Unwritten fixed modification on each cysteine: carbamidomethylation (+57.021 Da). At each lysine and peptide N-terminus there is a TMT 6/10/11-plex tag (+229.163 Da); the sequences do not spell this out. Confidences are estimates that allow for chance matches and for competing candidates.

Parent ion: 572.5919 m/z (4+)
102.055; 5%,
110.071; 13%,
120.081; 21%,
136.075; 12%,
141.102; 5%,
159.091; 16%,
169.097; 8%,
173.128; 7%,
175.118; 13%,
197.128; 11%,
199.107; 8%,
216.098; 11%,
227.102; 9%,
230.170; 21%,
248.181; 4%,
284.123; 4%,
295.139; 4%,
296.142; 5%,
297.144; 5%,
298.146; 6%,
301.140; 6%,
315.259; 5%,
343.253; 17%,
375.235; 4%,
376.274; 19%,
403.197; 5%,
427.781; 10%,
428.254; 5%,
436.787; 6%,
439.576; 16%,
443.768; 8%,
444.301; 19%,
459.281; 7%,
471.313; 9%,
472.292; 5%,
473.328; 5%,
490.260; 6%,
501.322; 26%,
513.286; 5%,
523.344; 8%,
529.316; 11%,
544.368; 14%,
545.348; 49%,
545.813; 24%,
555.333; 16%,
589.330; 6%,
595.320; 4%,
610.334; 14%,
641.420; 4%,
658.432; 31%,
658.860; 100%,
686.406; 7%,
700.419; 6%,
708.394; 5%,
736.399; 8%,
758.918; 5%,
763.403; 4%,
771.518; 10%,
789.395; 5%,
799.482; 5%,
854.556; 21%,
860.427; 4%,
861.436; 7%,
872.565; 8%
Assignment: ITTLITVPEGFPEKQR
ID confidence: high
Molecular formula: C99[13C]8H177N23[15N]2O29; Calculated mass: 2286.3353 Da; Error: +1.4 ppm; Matched intensity: 57%; Taxon: Oceanidesulfovibrio marinus; Neutral mass: 2286.338 Da; Stretches of unproven order: G10-F11, P12-Q15
Annotated peaks:
y1	175.12
y5²⁺	443.77
y7²⁺	545.81
y8²⁺	610.33
y9²⁺	658.86
y9³⁺	439.58
y10²⁺	708.39
y11²⁺	758.92
b1	343.25
b2	444.30
b3	545.35
b4	658.43
b5	771.52
b6	872.57
b6-H2O	854.56
a1	315.26
internal VP	197.13
internal PE-CO	199.11
internal PE	227.10
internal PEG	284.12
imm E	102.06
imm F	120.08
intact tag	230.17

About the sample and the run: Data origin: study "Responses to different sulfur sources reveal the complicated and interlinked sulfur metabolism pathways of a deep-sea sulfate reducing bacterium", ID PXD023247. The sample was sourced from Oceanidesulfovibrio marinus. Sample conditions: run type: fraction series; strain: CS1; material: cells. The protease used was trypsin. Fragmentation: HCD; instrument: Q Exactive Plus.